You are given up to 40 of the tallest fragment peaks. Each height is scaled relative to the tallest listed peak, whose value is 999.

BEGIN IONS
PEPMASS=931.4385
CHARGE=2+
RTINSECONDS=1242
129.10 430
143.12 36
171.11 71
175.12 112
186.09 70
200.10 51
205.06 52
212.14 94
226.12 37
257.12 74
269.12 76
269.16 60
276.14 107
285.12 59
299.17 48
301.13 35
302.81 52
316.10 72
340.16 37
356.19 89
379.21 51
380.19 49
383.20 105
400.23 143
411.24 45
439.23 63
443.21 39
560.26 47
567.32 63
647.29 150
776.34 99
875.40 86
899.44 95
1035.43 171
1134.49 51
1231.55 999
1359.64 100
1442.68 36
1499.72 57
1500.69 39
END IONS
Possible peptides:
1) VAQGM(+15.99)KPVC(+57.02)VESC(+57.02)PQR (confident, 99%)
Modifications: oxidation on M5, carbamidomethylation on C9 and carbamidomethylation on C13
Monoisotopic mass: 1860.8645 Da
Mass error: -1.1 ppm
Intensity explained: 70%
Taxon: Proteus mirabilis
Neutral mass: 1860.862 Da
Identified fragments: {"y10": 1231.55, "y8": 1035.43, "y5": 647.29, "y3": 400.23, "y1": 175.12, "internal M(+15.99)K": 276.14, "y3-17": 383.20, "y11": 1359.64, "y6": 776.34, "parent-64^2": 899.44, "b4": 356.19, "y7": 875.40, "internal AQG": 257.12, "b2": 171.11, "internal QG": 186.09, "b5-64": 439.23, "b6-64": 567.32, "internal GM(+15.99)": 205.06, "internal AQ": 200.10, "y9": 1134.49, "b3": 299.17, "y4": 560.26, "internal PQ": 226.12, "a2": 143.12}

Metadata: The study covers Candida albicans and Proteus mirabilis HI4320. Sample details: strain: HI4320; medium: KBM cell culture medium; treatment: none (unconditioned medium); time: 5 h. Protease used: trypsin. These spectra were measured on Q Exactive HF.